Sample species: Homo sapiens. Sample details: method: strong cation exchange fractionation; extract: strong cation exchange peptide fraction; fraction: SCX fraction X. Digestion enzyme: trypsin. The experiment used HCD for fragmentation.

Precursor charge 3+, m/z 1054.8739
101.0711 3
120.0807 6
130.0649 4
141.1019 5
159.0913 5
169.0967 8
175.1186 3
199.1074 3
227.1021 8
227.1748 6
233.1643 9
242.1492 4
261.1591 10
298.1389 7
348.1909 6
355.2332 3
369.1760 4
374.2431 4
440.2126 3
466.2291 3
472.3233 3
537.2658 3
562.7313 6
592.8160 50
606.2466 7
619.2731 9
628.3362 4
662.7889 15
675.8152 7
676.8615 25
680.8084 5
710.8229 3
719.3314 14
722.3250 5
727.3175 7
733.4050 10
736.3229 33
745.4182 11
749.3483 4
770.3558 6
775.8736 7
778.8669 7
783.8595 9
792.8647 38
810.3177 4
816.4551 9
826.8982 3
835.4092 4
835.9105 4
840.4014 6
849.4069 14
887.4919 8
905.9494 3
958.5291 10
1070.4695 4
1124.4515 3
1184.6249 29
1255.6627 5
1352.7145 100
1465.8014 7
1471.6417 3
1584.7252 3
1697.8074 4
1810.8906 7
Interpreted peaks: y1 +R at 175.1186; y4 +LAL at 472.3233; y7 +GSE at 745.4182; y8 +A at 816.4551; y9 +A at 887.4919; y10 +A at 958.5291; y12 +PE at 1184.6249; y12++ at 592.8160; y13 +A at 1255.6627; y13++ at 628.3362; y14 +P at 1352.7145; y14++ at 676.8615; y15 +L at 1465.8014; y15++ at 733.4050; b2 +FL at 261.1591; b3 +S at 348.1909; b9 at 1070.4695; b12 +SWQ at 1471.6417; b12++ at 736.3229; b13 +L at 1584.7252; b13++ at 792.8647; b14 +L at 1697.8074; b14++ at 849.4069; b15 +L at 1810.8906; b15++ at 905.9494; b12-H2O++ at 727.3175; b13-H2O++ at 783.8595; b14-H2O++ at 840.4014; a2 at 233.1643; internal-PA-CO at 141.1019; internal-PA at 169.0967; internal-PE-CO at 199.1074; internal-PE at 227.1021; internal-LL at 227.1748; internal-QL at 242.1492; internal-APE at 298.1389; internal-QLL at 355.2332; internal-APEA at 369.1760; internal-PEAAA at 440.2126; internal-PAPEA at 466.2291; internal-PAPEAA at 537.2658; imm Q at 101.0711; imm F at 120.0807; imm W at 159.0913
Proposed peptides:
- FLSPEQHAC[Carbamidomethyl]SWQLLLPAPEAAAGSELALR | 99%
Calculated mass: 3161.5968 Da | Error: +1.0 ppm | Species: Homo sapiens | Neutral mass: 3161.600 Da